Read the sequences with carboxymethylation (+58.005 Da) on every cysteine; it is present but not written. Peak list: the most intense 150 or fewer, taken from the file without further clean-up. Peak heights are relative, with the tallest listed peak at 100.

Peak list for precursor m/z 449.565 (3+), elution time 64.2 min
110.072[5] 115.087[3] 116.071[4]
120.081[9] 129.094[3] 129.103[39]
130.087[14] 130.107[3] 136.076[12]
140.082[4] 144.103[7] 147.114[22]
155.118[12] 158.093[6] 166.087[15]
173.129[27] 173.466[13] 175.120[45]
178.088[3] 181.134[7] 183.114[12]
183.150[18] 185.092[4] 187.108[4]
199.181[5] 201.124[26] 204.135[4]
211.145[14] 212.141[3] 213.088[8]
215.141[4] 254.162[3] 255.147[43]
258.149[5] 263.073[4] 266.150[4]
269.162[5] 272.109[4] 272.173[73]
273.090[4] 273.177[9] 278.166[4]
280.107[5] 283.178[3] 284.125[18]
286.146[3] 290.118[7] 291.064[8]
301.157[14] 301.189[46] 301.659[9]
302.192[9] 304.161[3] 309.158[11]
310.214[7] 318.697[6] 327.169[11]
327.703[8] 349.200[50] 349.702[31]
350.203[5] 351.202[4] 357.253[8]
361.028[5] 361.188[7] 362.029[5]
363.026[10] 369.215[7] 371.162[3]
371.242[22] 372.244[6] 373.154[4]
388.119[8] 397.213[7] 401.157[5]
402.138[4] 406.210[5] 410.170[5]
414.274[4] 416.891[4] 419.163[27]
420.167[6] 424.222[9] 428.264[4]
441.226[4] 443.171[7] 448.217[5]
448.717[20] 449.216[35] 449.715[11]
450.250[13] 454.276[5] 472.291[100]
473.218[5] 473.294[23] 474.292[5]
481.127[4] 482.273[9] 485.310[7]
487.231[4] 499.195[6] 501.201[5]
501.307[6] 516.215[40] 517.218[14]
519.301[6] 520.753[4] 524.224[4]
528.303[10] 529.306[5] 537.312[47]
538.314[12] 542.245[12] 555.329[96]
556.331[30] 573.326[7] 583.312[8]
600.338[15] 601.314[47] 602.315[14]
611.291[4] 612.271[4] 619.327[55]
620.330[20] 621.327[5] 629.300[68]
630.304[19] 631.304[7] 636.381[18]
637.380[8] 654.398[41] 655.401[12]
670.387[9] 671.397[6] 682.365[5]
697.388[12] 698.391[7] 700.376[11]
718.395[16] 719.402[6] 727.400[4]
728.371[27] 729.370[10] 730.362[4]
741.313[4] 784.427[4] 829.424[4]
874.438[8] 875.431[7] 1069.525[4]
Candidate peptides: {"KCEPIVM(+15.99)TVPR": "99%"}
Mods: oxidation on M7
Chemical formula: C57H99N15O18S2
Monoisotopic mass: 1345.6734 Da
Intensity explained: 53%
Source protein: Coronin-1B (CORO1B, Q9BR76)
Taxon: Homo sapiens
Order taken from the database: K1-C2
Peak annotations:
158.093  y1-17
173.129  TV-28 internal
175.120  y1
183.114  TV-18 internal
183.150  PI-28 internal
201.124  TV internal
211.145  PI internal
254.162  y2-18
255.147  y2-17
263.073  CE-28 internal
272.109  b2-18
272.173  y2
273.090  b2-17
273.177  y2 isotope
290.118  b2
291.064  CE internal
310.214  PIV internal
371.242  y3
372.244  y3 isotope
388.119  CEP internal
402.138  b3-17
419.163  b3
420.167  b3 isotope
454.276  y4-18
472.291  y4
473.294  y4 isotope
501.201  CEPI internal
516.215  b4
517.218  b4 isotope
555.329  y5-64
556.331  y5-64 isotope
601.314  y5-18
602.315  y5-18 isotope
611.291  b5-18
612.271  b5-17
619.327  y5
620.330  y5 isotope
629.300  b5
630.304  b5 isotope
631.304  b5 2nd isotope
654.398  y6-64
655.401  y6-64 isotope
700.376  a6
718.395  y6
719.402  y6 isotope
728.371  b6
729.370  b6 isotope

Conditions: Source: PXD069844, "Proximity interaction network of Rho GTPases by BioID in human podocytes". Organism(s): Homo sapiens. Sample details: material: immortalized podocytes, streptavidin pulldown; treatment: BioID bait Rac1; genotype: wild type. Protein cleavage by trypsin. Spectra were acquired on Orbitrap Fusion.